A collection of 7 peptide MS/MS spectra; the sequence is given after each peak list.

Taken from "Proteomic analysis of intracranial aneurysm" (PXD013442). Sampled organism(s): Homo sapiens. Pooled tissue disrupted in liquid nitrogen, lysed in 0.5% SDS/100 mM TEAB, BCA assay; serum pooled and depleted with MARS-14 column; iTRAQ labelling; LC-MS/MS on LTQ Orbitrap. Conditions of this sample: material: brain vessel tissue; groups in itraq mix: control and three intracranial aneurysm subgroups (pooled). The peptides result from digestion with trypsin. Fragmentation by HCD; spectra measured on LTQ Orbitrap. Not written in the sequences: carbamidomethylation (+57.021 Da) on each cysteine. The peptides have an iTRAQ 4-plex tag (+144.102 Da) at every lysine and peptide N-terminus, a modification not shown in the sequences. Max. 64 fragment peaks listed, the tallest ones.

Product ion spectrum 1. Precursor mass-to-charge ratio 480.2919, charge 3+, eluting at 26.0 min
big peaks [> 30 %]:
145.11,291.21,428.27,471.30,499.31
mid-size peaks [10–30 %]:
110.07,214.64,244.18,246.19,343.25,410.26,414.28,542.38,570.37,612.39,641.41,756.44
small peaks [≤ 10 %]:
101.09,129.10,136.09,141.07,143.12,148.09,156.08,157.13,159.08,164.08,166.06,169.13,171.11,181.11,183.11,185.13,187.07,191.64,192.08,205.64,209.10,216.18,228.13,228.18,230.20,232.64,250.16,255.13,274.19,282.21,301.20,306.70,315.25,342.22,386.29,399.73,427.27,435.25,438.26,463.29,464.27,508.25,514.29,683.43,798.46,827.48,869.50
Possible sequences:
#1 ALGSLPSGLAHK, probability 0.90
Intensity explained: 58%; Bonds covered: 4 of 11; Taxon: Homo sapiens; Order not shown by the fragments: A1-G8
Labelled peaks: {"y1 +K": 291.21, "y2 +H": 428.27, "y2^2+": 214.64, "y3 +A": 499.31, "y3^2+": 250.16, "y4 +L": 612.39, "y4^2+": 306.70, "b8": 827.48, "y1-NH3": 274.19, "y2-H2O": 410.26, "internal LG-CO": 143.12, "internal LA-CO": 157.13, "internal LG": 171.11, "internal AH-CO": 181.11, "internal LA": 185.13, "internal AH": 209.10, "imm H": 110.07, "cleaved tag": 145.11}

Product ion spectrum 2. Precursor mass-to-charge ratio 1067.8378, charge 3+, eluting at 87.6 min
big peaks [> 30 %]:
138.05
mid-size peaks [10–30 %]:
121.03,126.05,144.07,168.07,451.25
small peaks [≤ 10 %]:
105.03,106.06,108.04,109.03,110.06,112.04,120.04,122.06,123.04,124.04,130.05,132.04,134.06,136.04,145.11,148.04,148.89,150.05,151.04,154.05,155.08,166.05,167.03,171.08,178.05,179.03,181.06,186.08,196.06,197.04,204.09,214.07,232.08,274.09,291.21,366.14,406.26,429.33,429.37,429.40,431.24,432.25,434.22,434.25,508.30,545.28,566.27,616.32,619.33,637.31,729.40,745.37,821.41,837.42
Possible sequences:
#1 AAFGQGSGPIMLDEVQCTGTEASLADCK, probability 0.90
Intensity explained: 10%; Bonds covered: 7 of 27; Taxon: Homo sapiens; Order not shown by the fragments: A1-F3, G4-Q5, G6-A22, S23-L24
Labelled peaks: {"y1 +K": 291.21, "y2 +C": 451.25, "y3 +D": 566.27, "y4 +A": 637.31, "y6 +SL": 837.42, "b3 +AAF": 434.25, "b5 +GQ": 619.33, "y2-NH3": 434.22, "b7-H2O": 745.37, "a3": 406.26, "cleaved tag": 145.11}

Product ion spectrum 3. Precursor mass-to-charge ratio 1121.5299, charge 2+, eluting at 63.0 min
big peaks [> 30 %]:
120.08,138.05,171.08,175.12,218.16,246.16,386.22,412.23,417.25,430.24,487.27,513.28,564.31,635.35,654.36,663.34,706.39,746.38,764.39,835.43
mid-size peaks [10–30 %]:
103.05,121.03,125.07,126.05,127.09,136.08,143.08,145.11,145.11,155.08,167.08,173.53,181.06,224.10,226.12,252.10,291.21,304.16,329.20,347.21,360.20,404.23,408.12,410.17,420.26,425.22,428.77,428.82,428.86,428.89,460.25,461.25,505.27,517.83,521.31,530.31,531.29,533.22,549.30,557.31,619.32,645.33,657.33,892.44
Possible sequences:
#1 TTTTNTQVEGDDEAAFLER, probability 0.99
Intensity explained: 43%; Bonds covered: 12 of 18; Taxon: Homo sapiens; Order not shown by the fragments: T1-T2, V8-D12
Labelled peaks: {"y1 +R": 175.12, "y2 +E": 304.16, "y3 +L": 417.25, "y4 +F": 564.31, "y5 +A": 635.35, "y6 +A": 706.39, "y7 +E": 835.43, "b2 +TT": 347.21, "b4 +TT": 549.30, "b5 +N": 663.34, "b6 +T": 764.39, "b7 +Q": 892.44, "b2-H2O": 329.20, "b3-H2O": 430.24, "b4-H2O": 531.29, "b5-H2O": 645.33, "b6-H2O": 746.38, "a1": 218.16, "a3": 420.26, "internal AA": 143.08, "imm F": 120.08, "cleaved tag": 145.11}

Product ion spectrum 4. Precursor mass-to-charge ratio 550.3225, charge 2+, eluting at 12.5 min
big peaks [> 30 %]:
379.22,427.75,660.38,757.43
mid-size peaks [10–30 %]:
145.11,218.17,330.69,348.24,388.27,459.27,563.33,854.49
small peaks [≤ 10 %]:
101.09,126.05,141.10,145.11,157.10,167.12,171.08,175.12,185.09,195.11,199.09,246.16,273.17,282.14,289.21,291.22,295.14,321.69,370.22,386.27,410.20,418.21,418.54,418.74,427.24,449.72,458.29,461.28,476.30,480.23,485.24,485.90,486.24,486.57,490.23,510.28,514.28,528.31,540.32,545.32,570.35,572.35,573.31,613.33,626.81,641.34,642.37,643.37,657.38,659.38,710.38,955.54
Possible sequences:
#1 TPPPSQGK, probability 0.99
Intensity explained: 79%; Bonds covered: 7 of 7; Taxon: Homo sapiens; Order not shown by the fragments: none
Labelled peaks: {"y1 +K": 291.22, "y2 +G": 348.24, "y3 +Q": 476.30, "y4 +S": 563.33, "y5 +P": 660.38, "y5^2+": 330.69, "y6 +P": 757.43, "y6^2+": 379.22, "y7 +P": 854.49, "y7^2+": 427.75, "b1 +T": 246.16, "y3-H2O": 458.29, "y3-NH3": 459.27, "y4-H2O": 545.32, "y4-H2O^2+": 273.17, "y5-H2O": 642.37, "y5-H2O^2+": 321.69, "y6-H2O^2+": 370.22, "y7-H2O^2+": 418.74, "a1": 218.17, "internal PS-CO": 157.10, "internal PP-CO": 167.12, "internal PS": 185.09, "internal PP": 195.11, "internal PPS": 282.14, "internal PPSQ": 410.20}

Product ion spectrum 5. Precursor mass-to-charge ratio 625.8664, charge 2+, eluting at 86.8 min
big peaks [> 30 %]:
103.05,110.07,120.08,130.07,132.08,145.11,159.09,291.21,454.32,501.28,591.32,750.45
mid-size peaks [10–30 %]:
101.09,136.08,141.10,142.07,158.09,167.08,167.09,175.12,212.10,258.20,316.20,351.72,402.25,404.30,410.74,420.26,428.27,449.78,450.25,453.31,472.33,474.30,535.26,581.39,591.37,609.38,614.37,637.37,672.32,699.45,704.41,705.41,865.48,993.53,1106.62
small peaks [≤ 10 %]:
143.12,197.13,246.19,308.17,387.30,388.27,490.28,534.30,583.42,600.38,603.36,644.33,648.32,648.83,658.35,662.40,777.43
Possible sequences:
#1 LQDLYSIVR, probability 0.99
Intensity explained: 24%; Bonds covered: 6 of 8; Taxon: Homo sapiens; Order not shown by the fragments: S6-V8
Labelled peaks: {"y1 +R": 175.12, "y4 +SIV": 474.30, "y5 +Y": 637.37, "y6 +L": 750.45, "y7 +D": 865.48, "y8 +Q": 993.53, "b1 +L": 258.20, "b3 +QD": 501.28, "b4 +L": 614.37, "b5 +Y": 777.43, "y1-NH3": 158.09, "imm Y": 136.08, "cleaved tag": 145.11}

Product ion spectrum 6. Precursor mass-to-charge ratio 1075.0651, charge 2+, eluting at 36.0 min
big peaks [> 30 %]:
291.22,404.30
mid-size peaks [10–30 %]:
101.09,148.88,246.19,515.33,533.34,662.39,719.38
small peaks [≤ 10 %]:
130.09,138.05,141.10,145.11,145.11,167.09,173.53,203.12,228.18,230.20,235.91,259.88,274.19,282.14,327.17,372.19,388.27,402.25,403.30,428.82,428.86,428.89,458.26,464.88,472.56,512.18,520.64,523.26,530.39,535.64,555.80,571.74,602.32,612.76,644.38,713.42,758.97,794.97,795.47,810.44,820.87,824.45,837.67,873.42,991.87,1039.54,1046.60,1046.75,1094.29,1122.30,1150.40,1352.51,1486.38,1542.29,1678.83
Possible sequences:
#1 YSQKEDRYEEEIK, probability 0.99
Intensity explained: 56%; Bonds covered: 7 of 12; Taxon: Homo sapiens; Order not shown by the fragments: Y1-Q3, E5-D6, R7-E9
Labelled peaks: {"y1 +K": 291.22, "y2 +I": 404.30, "y3 +E": 533.34, "y4 +E": 662.39, "y7^2+ +RYE": 555.80, "b3 +YSQ": 523.26, "b4 +K": 795.47, "b6 +ED": 1039.54, "b11^2+": 873.42, "y1-NH3": 274.19, "y3-H2O": 515.33, "y4-H2O": 644.38, "internal KE": 402.25, "cleaved tag": 145.11}

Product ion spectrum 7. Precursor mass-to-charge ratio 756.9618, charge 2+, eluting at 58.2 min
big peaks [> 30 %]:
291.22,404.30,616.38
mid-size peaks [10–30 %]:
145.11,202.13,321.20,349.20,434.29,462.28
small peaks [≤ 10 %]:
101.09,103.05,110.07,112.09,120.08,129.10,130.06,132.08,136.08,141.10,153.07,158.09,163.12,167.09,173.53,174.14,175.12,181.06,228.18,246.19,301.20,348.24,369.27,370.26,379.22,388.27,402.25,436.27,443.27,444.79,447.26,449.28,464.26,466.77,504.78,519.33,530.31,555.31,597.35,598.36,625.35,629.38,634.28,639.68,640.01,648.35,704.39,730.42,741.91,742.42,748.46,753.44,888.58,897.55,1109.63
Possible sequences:
#1 GFIYKPDLK, probability 0.99
Intensity explained: 70%; Bonds covered: 8 of 8; Taxon: Homo sapiens; Order not shown by the fragments: none
Labelled peaks: {"y1 +K": 291.22, "y2 +L": 404.30, "y3 +D": 519.33, "y4 +P": 616.38, "y5 +K": 888.58, "y5^2+": 444.79, "b1 +G": 202.13, "b2 +F": 349.20, "b3 +I": 462.28, "b4 +Y": 625.35, "b5 +K": 897.55, "b5^2+": 449.28, "b7 +PD": 1109.63, "b7^2+": 555.31, "y4-H2O": 598.36, "a1": 174.14, "a2": 321.20, "a3": 434.29, "a4": 597.35, "precursor-NH3^2+": 748.46, "internal KP": 370.26, "internal YK": 436.27, "internal YKPD": 648.35, "imm F": 120.08, "imm Y": 136.08, "cleaved tag": 145.11}